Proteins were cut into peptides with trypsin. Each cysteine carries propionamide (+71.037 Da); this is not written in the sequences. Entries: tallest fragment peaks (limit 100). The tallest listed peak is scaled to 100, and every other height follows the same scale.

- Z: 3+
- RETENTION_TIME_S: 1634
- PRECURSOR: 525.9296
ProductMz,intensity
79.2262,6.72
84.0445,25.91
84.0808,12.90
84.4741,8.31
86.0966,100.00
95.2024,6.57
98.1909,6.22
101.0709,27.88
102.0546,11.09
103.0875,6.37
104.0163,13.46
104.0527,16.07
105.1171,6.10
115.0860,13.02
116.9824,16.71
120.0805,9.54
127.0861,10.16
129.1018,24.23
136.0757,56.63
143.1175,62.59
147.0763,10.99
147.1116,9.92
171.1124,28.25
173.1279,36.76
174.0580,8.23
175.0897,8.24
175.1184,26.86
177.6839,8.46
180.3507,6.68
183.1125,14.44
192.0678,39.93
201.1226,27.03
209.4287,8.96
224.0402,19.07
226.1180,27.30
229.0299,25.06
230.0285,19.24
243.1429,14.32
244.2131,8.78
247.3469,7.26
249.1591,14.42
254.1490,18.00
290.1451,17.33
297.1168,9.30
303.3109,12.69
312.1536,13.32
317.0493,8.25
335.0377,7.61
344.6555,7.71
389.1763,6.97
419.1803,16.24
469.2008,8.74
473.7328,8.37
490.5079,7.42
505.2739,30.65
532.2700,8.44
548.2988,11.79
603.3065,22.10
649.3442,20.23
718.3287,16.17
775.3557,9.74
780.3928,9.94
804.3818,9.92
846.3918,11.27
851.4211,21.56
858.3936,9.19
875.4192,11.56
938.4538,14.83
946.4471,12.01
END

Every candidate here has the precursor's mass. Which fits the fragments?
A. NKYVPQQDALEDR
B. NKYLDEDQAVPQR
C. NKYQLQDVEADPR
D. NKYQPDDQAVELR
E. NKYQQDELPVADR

A, namely NKYVPQQDALEDR. Matched fragment ions of the b and y series: 9 for A, 2 for B, 2 for C, 2 for D and 4 for E.

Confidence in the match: near certain
Fragment annotation: {"84.0445": "Imm-E-H2O", "84.0808": "Imm-K-NH3", "86.0966": "Imm-L/I", "101.0709": "Imm-Q", "102.0546": "Imm-E", "136.0757": "Imm-Y", "175.1184": "y1", "226.1180": "b2-NH3", "243.1429": "b2", "290.1451": "y2", "389.1763": "b3-NH3", "419.1803": "y3", "469.2008": "int. PQQD", "505.2739": "b4", "532.2700": "y4", "603.3065": "y5", "718.3287": "y6", "846.3918": "y7"}